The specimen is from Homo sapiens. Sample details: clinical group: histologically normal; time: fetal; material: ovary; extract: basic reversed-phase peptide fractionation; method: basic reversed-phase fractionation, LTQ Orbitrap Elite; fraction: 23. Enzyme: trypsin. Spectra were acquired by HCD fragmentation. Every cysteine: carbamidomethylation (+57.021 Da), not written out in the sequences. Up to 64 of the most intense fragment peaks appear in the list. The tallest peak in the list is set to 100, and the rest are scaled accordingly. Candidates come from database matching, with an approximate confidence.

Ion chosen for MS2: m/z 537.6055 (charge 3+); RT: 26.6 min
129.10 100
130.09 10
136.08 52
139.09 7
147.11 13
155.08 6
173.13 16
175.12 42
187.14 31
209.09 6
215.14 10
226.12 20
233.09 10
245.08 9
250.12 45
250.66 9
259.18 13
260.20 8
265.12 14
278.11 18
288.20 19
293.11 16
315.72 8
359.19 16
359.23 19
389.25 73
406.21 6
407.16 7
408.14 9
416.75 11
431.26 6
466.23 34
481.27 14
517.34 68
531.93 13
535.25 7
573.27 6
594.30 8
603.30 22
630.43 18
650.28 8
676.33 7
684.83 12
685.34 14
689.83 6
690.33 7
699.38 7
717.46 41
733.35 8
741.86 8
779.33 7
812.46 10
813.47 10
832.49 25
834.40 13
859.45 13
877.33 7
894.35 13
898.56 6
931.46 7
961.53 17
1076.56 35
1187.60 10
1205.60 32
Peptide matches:
1) KNYEDEDSLKTLR [99%]
Modifications: none | Calculated mass: 1609.7948 Da | Intensity explained: 71% | Bond coverage: 12 of 12 | Protein match: DNA topoisomerase 2-alpha (TOP2A, P11388)
Fragment annotation:
y(3)	389.25
y(4)	517.34
imm Y	136.08
internal NY-CO	250.12
y(1)	175.12
y(6)	717.46
y(9)	1076.56
y(10)	1205.60
internal TL-CO	187.14
y(7)	832.49
y(10)²⁺	603.30
b(2)-NH3	226.12
y(2)	288.20
y(6)²⁺	359.23
y(5)	630.43
internal NY	278.11
y(8)	961.53
internal YE	293.11
internal YE-CO	265.12
y(8)²⁺	481.27
y(11)²⁺ isotope	685.34
b(7)	894.35
prec-NH3³⁺	531.93
y(4)²⁺	259.18
y(11)²⁺	684.83
y(7)²⁺	416.75
internal TL	215.14
y(10)-H2O	1187.60
internal ED	245.08
internal YED	408.14
y(4)-NH3²⁺	250.66
b(5)	650.28
y(12)²⁺	741.86
y(10)-H2O²⁺	594.30
y(12)-NH3²⁺	733.35
y(5)²⁺	315.72
b(4)	535.25
b(6)	779.33
internal NYE	407.16
b(7)-NH3	877.33
b(3)	406.21